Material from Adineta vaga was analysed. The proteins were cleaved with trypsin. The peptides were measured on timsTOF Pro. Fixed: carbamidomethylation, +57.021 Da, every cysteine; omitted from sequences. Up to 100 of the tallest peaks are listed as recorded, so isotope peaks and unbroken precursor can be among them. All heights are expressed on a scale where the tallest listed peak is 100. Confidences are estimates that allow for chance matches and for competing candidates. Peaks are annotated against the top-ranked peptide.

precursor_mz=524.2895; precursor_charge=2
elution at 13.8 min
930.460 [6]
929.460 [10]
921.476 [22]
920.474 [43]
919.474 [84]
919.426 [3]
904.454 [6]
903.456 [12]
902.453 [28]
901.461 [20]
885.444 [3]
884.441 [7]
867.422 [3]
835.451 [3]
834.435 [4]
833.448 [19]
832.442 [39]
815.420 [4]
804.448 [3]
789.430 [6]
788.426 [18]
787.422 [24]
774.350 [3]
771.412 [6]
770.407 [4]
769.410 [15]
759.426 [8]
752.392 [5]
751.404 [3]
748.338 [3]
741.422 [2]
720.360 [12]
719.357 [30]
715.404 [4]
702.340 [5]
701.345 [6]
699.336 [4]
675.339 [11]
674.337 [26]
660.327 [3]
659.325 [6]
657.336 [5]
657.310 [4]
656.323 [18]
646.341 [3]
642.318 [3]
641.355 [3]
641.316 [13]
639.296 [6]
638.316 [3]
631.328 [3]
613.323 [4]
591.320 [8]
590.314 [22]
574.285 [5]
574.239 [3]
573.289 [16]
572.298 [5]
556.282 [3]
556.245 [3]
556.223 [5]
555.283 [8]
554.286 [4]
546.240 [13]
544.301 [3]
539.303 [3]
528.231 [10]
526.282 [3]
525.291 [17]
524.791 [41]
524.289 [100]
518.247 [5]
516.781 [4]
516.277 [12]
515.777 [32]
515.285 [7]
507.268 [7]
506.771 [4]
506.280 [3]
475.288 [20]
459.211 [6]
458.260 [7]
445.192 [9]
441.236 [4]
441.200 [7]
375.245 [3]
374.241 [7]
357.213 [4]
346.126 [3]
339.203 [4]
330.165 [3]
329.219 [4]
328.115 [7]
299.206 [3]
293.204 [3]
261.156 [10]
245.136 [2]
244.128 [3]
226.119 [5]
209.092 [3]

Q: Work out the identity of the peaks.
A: 261.156 y2 | 374.241 y3 | 475.288 y4 | 590.314 y5 | 719.357 y6 | 832.442 y7 | 919.474 y8 | 329.219 b3 | 458.260 b4 | 573.289 b5 | 674.337 b6 | 787.422 b7 | 901.461 b8 | 244.128 y2-NH3 | 357.213 y3-NH3 | 701.345 y6-H2O | 815.420 y7-NH3 | 902.453 y8-NH3 | 441.236 b4-NH3 | 555.283 b5-H2O | 656.323 b6-H2O | 657.310 b6-NH3 | 769.410 b7-H2O | 884.441 b8-NH3 | 646.341 a6 | 759.426 a7 | 515.285 prec-H2O²⁺ | 515.777 prec-NH3²⁺ | 524.289 prec²⁺ | 328.115 internal EDT-H2O | 330.165 internal SLE | 346.126 internal EDT | 445.192 internal SLED | 459.211 internal LEDT | 375.245 y3+i | 516.277 prec-NH3²⁺+i | 516.781 prec-NH3²⁺+2i | 524.791 prec²⁺+i | 525.291 prec²⁺+2i | 556.282 b5-H2O+i | 591.320 y5+i | 675.339 b6+i | 720.360 y6+i | 770.407 b7-H2O+i | 788.426 b7+i | 789.430 b7+2i | 833.448 y7+i | 885.444 b8-NH3+i | 903.456 y8-NH3+i | 904.454 y8-NH3+2i | 920.474 y8+i | 921.476 y8+2i

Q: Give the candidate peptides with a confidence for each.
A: KSLEDTLNK
Confidence in the match: 99%

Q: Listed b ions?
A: b3, b4, b5, b6, b7 and b8.

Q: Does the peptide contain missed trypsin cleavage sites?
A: Uncut after K1; total 1.

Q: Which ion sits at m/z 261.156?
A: m/z 261.156 is assigned as y2, that is, the last 2 residues (NK), charge 1+.